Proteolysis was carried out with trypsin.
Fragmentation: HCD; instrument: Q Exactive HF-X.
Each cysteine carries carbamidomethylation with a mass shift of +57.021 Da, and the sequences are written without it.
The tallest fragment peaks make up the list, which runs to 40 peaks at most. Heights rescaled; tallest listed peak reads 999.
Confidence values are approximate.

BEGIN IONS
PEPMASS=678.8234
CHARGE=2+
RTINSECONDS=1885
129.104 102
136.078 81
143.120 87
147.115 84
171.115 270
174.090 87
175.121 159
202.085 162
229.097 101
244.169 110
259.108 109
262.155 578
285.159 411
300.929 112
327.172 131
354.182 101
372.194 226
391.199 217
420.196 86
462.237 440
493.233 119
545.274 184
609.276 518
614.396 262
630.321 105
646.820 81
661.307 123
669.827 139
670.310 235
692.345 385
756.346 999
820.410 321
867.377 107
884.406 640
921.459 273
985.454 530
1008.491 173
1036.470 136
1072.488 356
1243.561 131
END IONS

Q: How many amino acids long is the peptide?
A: Peptide length = 12 residues.

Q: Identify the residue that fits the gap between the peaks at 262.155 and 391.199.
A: Subtraction gives 129.044, which matches the residue mass of glutamate (E) (129.043).

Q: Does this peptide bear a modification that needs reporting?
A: The answer is yes: oxidation on M8.

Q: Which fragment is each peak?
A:
143.120  a2
171.115  b2
174.090  internal-NS-28
175.121  y1
202.085  internal-NS
259.108  internal-GNS
262.155  y2
285.159  b3
354.182  b4-18
372.194  b4
391.199  y3
462.237  y4
493.233  y8^2
545.274  y5-64
609.276  y5
646.820  prec-64^2
670.310  prec-17^2
692.345  y6-64
756.346  y6
820.410  y7-64
867.377  y7-17
884.406  y7
921.459  y8-64
985.454  y8
1008.491  y9-64
1072.488  y9
1243.561  y11

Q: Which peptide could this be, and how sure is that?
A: LGNSTQFM[Oxidation]AESR
Estimated probability: 0.99
Close rivals: n/a

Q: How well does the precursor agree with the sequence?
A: The mass error is +13.5 ppm, as the calculated m/z is 678.8143.

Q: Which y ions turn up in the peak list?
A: y1, y2, y3, y4, y5, y6, y7, y8, y9 and y11.

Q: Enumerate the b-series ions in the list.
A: b2, b3 and b4.

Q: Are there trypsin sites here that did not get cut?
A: Missed sites: 0.